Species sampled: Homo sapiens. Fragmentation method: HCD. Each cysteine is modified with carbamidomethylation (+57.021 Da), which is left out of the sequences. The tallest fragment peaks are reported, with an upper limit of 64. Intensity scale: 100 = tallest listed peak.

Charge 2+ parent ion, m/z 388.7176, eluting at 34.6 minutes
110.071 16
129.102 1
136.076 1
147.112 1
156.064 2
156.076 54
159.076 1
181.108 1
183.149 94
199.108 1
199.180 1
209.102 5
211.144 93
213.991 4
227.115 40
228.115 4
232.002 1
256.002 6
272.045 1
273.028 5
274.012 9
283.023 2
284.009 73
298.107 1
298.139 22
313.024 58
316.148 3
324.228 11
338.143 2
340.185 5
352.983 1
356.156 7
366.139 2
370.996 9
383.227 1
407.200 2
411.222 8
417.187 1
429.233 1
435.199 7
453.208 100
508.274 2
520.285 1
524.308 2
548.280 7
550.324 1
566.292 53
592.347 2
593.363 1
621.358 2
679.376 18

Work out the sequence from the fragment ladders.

Neutral precursor mass: 775.421 Da, from m/z 388.7176 at charge 2+.

y ladder, starting at 19.018 for water plus a proton, read from the C-terminus:
y1 156.076: +137.058 = H
y2 227.115: +71.039 = A
y3 356.156: +129.041 = E
y4 453.208: +97.052 = P
y5 566.292: +113.084 = L/I
y6 679.376: +113.084 = L/I
Last y ion to whole peptide (MH+): 97.05 = P

b series read N-terminus first; origin at a proton (1.007):
b2 211.144: +210.137 = a gap that fits L/I + P (order open)
b3 324.228: +113.084 = L/I
b5 550.324: +226.096 = a gap that fits E + P (order open)
b6 621.358: +71.034 = A
Last b -> MH+ - H2O (whole peptide): 137.06 = H

The matching peptide is PLLPEAH; 775.423 Da is its calculated mass. The masses do not tell L from I, so that choice is not read from the ladders.

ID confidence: very high
Marked peaks:
453.208: y4
183.149: a2
211.144: b2
156.076: y1
566.292: y5
227.115: y2
298.139: int(PEA)
679.376: y6
110.071: imm. H
324.228: b3
411.222: int(LPEA)
356.156: y3
435.199: y4-H2O
548.280: y5-H2O
209.102: y2-H2O
340.185: int(LPE)
338.143: y3-H2O
621.358: b6
550.324: b5
593.363: a6